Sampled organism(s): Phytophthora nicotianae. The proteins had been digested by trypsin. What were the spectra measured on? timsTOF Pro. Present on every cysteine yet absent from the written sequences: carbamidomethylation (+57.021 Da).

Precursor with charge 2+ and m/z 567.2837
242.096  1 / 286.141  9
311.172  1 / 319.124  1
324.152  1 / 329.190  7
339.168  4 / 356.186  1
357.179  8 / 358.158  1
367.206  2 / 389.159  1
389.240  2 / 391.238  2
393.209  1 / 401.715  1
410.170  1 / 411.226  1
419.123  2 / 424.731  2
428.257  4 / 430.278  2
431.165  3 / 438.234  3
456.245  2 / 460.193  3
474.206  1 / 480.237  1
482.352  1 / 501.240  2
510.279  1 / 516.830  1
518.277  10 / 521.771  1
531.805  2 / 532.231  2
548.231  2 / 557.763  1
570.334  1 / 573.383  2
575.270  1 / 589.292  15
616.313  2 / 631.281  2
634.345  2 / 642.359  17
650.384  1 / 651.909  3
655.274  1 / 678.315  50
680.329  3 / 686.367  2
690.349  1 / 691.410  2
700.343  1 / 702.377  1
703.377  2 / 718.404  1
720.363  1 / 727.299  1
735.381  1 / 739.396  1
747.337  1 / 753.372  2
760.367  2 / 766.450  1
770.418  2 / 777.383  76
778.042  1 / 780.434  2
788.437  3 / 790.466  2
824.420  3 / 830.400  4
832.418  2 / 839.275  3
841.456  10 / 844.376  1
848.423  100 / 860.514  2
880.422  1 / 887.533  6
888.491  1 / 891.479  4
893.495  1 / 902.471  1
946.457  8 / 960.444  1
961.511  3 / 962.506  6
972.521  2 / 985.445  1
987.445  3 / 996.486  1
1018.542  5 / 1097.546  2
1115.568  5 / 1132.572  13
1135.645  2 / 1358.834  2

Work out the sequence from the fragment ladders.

The uncharged mass of the precursor at m/z 567.2837 (2+) is 1132.553 Da.

Series: y; read from: C-terminus; start: water plus a proton (19.018):
y? 389.240: +370.222 = a gap of unknown composition
y? 518.277: +129.037 = E
y? 678.315: +160.038 = C(+57.02)
y? 777.383: +99.068 = V
y? 848.423: +71.040 = A
y? 961.511: +113.088 = L/I
y? 1018.542: +57.031 = G
Delta (MH+ - last y): 115.02 = a gap consistent with D

Series: b; read from: N-terminus; start: a proton (1.007):
b? 286.141: +285.134 = a gap, perhaps E + R, or V + W
b? 357.179: +71.038 = A
b? 456.245: +99.066 = V
b? 987.445: +531.200 = a gap of unknown composition
Subtracting water and the last b ion from MH+: 128.10 = K

Between the cleavages of b 987.445 and y 389.240, by the precursor mass: 242.12 = a gap, perhaps E + L/I, or N + Q

These singly charged ions give only part of the sequence: {115.02}GLAVCE{242.12}K. I and L are not distinguished.

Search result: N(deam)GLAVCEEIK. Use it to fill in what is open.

N(deam) weighs 115.027, for the gap of 115.02.
EI weighs 242.127, for the gap of 242.12.
Peptide mass: 1132.543 Da (calculated).

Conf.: confident, 98%
Peak identities:
m/z 286.141: b3+
m/z 339.168: b4-H2O+
m/z 357.179: b4+
m/z 389.240: y3+
m/z 419.123: internal CEE
m/z 438.234: b5-H2O+
m/z 456.245: b5+
m/z 518.277: y4+
m/z 678.315: y5+
m/z 727.299: b7-H2O+
m/z 760.367: y6-NH3+
m/z 777.383: y6+
m/z 830.400: y7-H2O+
m/z 848.423: y7+
m/z 961.511: y8+
m/z 987.445: b9+
m/z 1018.542: y9+